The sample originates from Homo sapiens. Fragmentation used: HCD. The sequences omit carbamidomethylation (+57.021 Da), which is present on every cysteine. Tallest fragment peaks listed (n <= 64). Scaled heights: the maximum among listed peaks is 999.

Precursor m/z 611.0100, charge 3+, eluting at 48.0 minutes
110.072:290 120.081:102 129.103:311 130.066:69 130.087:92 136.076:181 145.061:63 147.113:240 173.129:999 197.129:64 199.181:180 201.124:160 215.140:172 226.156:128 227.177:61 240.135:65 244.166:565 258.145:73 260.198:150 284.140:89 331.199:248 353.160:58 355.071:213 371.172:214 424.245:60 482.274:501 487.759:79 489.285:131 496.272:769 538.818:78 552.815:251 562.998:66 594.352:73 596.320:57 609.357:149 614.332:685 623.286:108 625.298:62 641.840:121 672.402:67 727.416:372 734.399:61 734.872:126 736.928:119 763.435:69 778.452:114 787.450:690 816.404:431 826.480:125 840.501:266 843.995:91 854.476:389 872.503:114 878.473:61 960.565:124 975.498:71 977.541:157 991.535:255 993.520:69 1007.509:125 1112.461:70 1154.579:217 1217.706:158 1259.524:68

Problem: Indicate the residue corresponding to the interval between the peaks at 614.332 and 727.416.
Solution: The spacing comes out at 113.084. That corresponds to leucine or isoleucine (L/I), residue mass 113.084.

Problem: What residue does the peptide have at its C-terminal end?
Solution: Lysine, K.

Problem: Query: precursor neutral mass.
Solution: By the relation M = (m/z − 1.00728) × 3, M is 1830.008 Da.

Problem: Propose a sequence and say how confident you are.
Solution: SGITERPLHILPWSPK
Confidence in the match: good

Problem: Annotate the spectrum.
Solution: 496.272 -> b9^2; 787.450 -> y13^2; 614.332 -> y5; 244.166 -> y2; 854.476 -> b8; 727.416 -> y6; 129.103 -> y1-H2O; 110.072 -> immonium H; 840.501 -> y7; 991.535 -> b9; 552.815 -> b10^2; 331.199 -> y3; 147.113 -> y1; 371.172 -> PWS internal; 199.181 -> IL-CO internal; 215.140 -> IT internal; 1217.706 -> b11; 609.357 -> b11^2; 489.285 -> y8^2; 226.156 -> y2-H2O; 826.480 -> a8; 736.928 -> y12^2; 872.503 -> y15^2; 130.087 -> y1-NH3; 843.995 -> y14^2; 284.140 -> PW internal; 487.759 -> b9-NH3^2; 594.352 -> y10^2; 258.145 -> b3; 672.402 -> y11^2; 562.998 -> y14^3; 240.135 -> b3-H2O; 197.129 -> IT-H2O internal; 145.061 -> b2; 227.177 -> IL internal; 353.160 -> PWS-H2O internal; 596.320 -> y5-H2O